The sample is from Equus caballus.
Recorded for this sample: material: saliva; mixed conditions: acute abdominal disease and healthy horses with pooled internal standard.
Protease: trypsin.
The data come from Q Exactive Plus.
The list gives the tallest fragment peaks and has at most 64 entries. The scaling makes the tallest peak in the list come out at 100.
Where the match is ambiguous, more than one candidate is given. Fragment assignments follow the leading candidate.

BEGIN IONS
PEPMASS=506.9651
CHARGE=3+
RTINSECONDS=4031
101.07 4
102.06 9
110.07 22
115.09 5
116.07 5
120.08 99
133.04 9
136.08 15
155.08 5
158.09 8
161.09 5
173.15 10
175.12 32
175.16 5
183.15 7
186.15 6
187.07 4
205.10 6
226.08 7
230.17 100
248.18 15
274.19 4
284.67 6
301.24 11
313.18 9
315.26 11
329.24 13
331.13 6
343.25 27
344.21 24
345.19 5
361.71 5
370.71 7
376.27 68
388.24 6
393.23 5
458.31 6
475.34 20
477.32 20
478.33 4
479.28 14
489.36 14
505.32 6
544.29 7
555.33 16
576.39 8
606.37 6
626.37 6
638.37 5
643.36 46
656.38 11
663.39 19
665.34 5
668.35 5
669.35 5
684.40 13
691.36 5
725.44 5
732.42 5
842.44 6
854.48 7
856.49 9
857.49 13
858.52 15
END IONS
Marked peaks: {"230.17": "tag ion", "315.26": "a(1)", "343.25": "b(1)", "376.27": "y(1)", "475.34": "y(2)", "555.33": "b(3)", "576.39": "y(3)", "638.37": "b(4)-H2O", "656.38": "b(4)", "842.44": "b(6)"}
Top hit: [TMT6plex]-IPDTADTTVK[TMT6plex]
Reliability: 99%
Mods: a TMT 6/10/11-plex tag on the N-terminus and a TMT 6/10/11-plex tag on K10
Calculated mass: 1517.8707 Da
Share of listed intensity explained: 31%
Bonds covered: 7 of 9
Protein's organism: Equus caballus
Observed mass: 1517.873 Da